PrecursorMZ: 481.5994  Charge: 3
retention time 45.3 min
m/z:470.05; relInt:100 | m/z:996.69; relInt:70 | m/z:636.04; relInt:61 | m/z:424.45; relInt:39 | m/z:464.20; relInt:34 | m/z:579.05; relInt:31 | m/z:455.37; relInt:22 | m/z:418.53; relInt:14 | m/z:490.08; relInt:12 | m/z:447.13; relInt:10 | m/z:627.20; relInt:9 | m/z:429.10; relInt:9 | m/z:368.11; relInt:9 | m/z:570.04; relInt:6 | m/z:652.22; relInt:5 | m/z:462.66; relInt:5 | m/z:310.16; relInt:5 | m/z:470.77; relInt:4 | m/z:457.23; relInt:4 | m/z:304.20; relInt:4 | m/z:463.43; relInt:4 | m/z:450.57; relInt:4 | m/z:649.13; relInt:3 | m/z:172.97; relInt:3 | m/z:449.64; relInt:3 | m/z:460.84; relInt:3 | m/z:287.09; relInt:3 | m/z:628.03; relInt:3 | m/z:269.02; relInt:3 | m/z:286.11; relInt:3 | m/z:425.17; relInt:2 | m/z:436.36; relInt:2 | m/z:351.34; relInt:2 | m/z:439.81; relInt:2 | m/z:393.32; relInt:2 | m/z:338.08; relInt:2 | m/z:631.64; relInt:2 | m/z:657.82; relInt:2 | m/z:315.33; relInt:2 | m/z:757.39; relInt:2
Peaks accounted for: 172.97 -> b2+, 269.02 -> b3-H2O+, 287.09 -> b3+, 393.32 -> y7++, 424.45 -> y11+++, 429.10 -> b4-H2O+, 447.13 -> b4+, 450.57 -> y8++, 490.08 -> y9-H2O++ or y9-NH3++, 579.05 -> y10++, 627.20 -> y11-H2O++ or y11-NH3++, 636.04 -> y11++, 649.13 -> b12++, 996.69 -> y9+
Best hit: GDNC[+57.0215]PNGVKLIKK (prob. 0.99)
Formula: C61H107N19O19S
Theoretical neutral mass: 1441.7711 Da
Precursor error: +3.6 ppm
Backbone bonds with an ion: 6 of 12
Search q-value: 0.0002
From protein: Uncharacterized protein (TNCV_844411, A0A8X7BLG6)
Protein positions: 130-142
Taxon: Trichonephila clavipes
Precursor neutral mass: 1441.776 Da
Stretches of unproven order: G1-D2, G7-K12

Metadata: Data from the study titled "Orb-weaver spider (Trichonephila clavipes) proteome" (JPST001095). In terms of species, the sample is from Trichonephila clavipes. Experimental condition: material: dragline silk. Proteolysis: trypsin. Mass spectrometer used: LTQ Orbitrap. The fragment scans are low resolution (about ±0.5 m/z).